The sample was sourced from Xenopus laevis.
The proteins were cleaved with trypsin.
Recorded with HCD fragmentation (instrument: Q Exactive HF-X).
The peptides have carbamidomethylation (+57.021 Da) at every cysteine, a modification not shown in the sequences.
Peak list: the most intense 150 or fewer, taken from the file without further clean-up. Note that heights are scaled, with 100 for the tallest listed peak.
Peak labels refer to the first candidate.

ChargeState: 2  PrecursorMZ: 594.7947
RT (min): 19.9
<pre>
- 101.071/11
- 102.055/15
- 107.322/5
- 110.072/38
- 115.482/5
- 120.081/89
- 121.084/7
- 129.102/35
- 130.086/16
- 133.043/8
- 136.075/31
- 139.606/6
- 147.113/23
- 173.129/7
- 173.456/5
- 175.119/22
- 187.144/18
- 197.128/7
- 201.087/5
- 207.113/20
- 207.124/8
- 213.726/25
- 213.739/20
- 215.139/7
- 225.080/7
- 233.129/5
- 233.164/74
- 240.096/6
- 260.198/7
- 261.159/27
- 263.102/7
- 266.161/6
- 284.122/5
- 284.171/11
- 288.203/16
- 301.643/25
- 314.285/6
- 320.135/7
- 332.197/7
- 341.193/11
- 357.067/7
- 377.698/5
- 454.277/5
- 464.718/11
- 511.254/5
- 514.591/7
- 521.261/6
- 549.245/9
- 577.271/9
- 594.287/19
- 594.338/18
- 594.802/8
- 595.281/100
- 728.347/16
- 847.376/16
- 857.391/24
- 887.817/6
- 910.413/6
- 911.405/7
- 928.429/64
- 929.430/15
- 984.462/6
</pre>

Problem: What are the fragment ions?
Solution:
- 147.11: y1 +K
- 284.17: y2 +H
- 341.19: y3 +G
- 454.28: y4 +L
- 728.35: y6 +NC
- 857.39: y7 +E
- 928.43: y8 +A
- 464.72: y8^2+
- 521.26: y9^2+ +L
- 261.16: b2 +FL
- 332.20: b3 +A
- 129.10: y1-H2O
- 130.09: y1-NH3
- 266.16: y2-H2O
- 910.41: y8-H2O
- 911.41: y8-NH3
- 233.16: a2
- 201.09: internal-AE
- 102.06: imm E
- 110.07: imm H
- 120.08: imm F
- 133.04: imm C(cam)
- 121.08: imm F isotope
- 929.43: y8 isotope

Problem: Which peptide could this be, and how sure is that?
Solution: FLAENCLGHK (99%)

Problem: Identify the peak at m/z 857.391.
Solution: The peak at m/z 857.391 belongs to y7, i.e. the last 7 residues (ENCLGHK), charge 1+.